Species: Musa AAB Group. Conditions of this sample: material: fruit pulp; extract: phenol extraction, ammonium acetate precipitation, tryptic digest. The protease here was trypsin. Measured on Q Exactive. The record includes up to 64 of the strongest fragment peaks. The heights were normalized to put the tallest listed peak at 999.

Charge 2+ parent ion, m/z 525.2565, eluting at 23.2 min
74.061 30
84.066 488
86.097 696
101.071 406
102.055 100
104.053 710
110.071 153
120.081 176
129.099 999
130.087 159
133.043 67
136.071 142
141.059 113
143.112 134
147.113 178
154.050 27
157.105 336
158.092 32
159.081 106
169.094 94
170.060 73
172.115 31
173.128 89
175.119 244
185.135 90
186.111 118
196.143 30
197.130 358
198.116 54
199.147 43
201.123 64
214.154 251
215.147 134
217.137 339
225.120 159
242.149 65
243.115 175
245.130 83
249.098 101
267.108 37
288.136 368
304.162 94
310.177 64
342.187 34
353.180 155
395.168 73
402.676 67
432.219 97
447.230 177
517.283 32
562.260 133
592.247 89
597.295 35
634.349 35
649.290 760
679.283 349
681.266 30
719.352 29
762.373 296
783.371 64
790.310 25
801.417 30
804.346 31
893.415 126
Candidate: GVMISDGQSR
Confidence: 0.70
Alternative assignments: GVMLSDGQSR (0.30)
Leucine and isoleucine cannot be told apart here.
Fragment matches, assuming the first:
74.061 30 unknown
84.066 488 unknown
86.097 696 immonium L/I
101.071 406 immonium Q
102.055 100 unknown
104.053 710 immonium M
110.071 153 unknown
120.081 176 unknown
129.099 999 unknown
130.087 159 unknown
133.043 67 unknown
136.071 142 unknown
141.059 113 unknown
143.112 134 unknown
147.113 178 unknown
154.050 27 unknown
157.105 336 unknown
158.092 32 y1-NH3
159.081 106 unknown
169.094 94 unknown
170.060 73 unknown
172.115 31 unknown
173.128 89 unknown
175.119 244 y1
185.135 90 unknown
186.111 118 unknown
196.143 30 unknown
197.130 358 unknown
198.116 54 unknown
199.147 43 unknown
201.123 64 unknown
214.154 251 unknown
215.147 134 unknown
217.137 339 unknown
225.120 159 unknown
242.149 65 unknown
243.115 175 unknown
245.130 83 unknown
249.098 101 unknown
267.108 37 unknown
288.136 368 b3
304.162 94 unknown
310.177 64 unknown
342.187 34 unknown
353.180 155 unknown
395.168 73 unknown
402.676 67 unknown
432.219 97 unknown
447.230 177 y4
517.283 32 unknown
562.260 133 y5
592.247 89 unknown
597.295 35 unknown
634.349 35 unknown
649.290 760 y6
679.283 349 unknown
681.266 30 unknown
719.352 29 unknown
762.373 296 y7
783.371 64 unknown
790.310 25 unknown
801.417 30 unknown
804.346 31 unknown
893.415 126 y8